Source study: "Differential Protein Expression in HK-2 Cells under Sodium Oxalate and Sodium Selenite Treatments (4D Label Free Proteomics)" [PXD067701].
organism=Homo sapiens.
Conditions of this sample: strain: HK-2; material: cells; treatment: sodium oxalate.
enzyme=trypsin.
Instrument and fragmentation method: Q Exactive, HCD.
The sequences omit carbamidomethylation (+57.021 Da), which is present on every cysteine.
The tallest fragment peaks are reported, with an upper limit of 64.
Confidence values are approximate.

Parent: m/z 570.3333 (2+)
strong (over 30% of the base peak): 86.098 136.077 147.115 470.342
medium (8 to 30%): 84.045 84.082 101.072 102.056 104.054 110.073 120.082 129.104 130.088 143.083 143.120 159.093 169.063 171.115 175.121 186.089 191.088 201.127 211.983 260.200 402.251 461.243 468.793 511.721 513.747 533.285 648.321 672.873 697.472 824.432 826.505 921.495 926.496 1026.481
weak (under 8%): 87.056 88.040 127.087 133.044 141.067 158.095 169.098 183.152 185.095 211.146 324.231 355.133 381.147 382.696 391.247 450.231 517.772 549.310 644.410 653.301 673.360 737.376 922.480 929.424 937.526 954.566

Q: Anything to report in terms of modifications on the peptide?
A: No, there is none to report.

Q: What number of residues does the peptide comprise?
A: 10 residues in total.

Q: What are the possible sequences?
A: ANQENLPILK (confident, 99%)

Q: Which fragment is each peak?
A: 84.045 [Imm-E-H2O]; 84.082 [Imm-K-NH3]; 86.098 [Imm-L/I]; 87.056 [Imm-N]; 101.072 [Imm-Q]; 102.056 [Imm-E]; 129.104 [y1-H2O]; 130.088 [y1-NH3]; 147.115 [y1]; 158.095 [a2]; 169.063 [b2-NH3]; 186.089 [b2]; 260.200 [y2]; 324.231 [LPI internal]; 468.793 [y8-H2O++]; 470.342 [y4]; 653.301 [b6-NH3]; 697.472 [y6]; 826.505 [y7]; 937.526 [y8-NH3]; 954.566 [y8]

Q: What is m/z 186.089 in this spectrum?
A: That peak, m/z 186.089, is b2: the first 2 residues (AN), charge 1+.

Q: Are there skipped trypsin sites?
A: Zero missed sites.

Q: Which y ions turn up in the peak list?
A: y1, y2, y4, y6, y7 and y8.

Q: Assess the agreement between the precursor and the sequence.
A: The m/z should be 570.3246 in theory, so the error is +15.3 ppm.